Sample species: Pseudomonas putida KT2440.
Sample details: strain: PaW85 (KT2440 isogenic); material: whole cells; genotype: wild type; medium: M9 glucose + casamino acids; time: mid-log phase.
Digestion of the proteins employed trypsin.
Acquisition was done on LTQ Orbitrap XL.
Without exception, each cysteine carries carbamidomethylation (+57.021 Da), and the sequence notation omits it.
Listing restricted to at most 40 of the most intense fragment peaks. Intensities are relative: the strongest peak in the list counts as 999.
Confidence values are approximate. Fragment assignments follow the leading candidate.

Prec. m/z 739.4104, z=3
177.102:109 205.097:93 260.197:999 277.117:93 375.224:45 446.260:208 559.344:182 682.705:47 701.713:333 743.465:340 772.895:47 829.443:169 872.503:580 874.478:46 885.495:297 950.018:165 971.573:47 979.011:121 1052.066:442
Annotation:
* 177.102 = GF-CO internal
* 205.097 = GF internal
* 260.197 = y_2
* 277.117 = FE internal
* 375.224 = y_3
* 446.260 = y_4
* 559.344 = y_5
* 682.705 = y_18+++
* 701.713 = y_19+++
* 743.465 = y_7
* 772.895 = b_14++
* 829.443 = b_15++
* 872.503 = y_8
* 874.478 = b_8
* 885.495 = y_16++
* 950.018 = y_17++
* 971.573 = y_9
* 979.011 = b_18++
* 1052.066 = y_19++
Interpretation: IGFEADKLKENVEALIADLK (prob. 0.99)
PTMs: none; Share of listed intensity explained: 100%; Bonds covered: 13 of 19; Protein: Large ribosomal subunit protein uL1 (rplA, Q88QP4); Taxon: Pseudomonas putida; Neutral mass: 2215.209 Da; Order not shown by the fragments: A5-L8, K9-N11, L19-K20